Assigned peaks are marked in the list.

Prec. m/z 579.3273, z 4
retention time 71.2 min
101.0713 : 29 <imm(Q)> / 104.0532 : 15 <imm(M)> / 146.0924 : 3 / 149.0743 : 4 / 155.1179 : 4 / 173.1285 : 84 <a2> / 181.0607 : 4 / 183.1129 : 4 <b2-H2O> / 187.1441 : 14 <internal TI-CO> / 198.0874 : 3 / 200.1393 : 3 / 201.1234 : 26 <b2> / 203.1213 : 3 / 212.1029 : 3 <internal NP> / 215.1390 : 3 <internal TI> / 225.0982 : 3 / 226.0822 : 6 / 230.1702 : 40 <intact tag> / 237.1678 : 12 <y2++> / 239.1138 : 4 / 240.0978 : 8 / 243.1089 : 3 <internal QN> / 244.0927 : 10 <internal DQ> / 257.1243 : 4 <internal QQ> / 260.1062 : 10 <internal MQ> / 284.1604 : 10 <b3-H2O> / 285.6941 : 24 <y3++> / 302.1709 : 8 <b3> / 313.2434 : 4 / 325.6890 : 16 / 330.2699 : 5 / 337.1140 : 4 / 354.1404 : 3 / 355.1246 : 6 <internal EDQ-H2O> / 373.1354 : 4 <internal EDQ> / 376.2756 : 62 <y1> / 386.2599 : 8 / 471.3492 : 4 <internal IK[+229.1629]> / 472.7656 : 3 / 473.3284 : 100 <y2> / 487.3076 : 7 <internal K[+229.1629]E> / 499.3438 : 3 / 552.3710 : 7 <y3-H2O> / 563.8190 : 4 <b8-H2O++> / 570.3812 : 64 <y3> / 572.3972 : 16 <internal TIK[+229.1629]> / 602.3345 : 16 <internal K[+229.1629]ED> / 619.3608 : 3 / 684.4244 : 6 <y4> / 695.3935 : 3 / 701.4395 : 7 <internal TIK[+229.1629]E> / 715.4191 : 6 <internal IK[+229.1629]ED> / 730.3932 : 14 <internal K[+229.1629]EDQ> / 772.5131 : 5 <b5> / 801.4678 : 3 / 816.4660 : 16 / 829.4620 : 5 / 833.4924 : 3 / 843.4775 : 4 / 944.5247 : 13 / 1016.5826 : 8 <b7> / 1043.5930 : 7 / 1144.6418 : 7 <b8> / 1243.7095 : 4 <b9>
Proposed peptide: TVTIK[+229.1629]EDQVMQQNPPK[+229.1629] (99%)
Modifications: a TMT 6/10/11-plex tag on K5 and a TMT 6/10/11-plex tag on K16
Formula: C95[13C]8H174N24[15N]2O31S
Theoretical neutral mass: 2313.2768 Da
Bonds covered: 10 of 15
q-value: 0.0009
Measured neutral mass: 2313.280 Da

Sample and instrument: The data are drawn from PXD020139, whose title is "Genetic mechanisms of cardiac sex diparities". The sample was prepared from Mus musculus. Sample conditions: material: heart; mixed conditions: sexes and strains or genotypes in one TMT set; fraction: 3. Digestion: trypsin. Fragmentation: HCD; instrument: Q Exactive HF.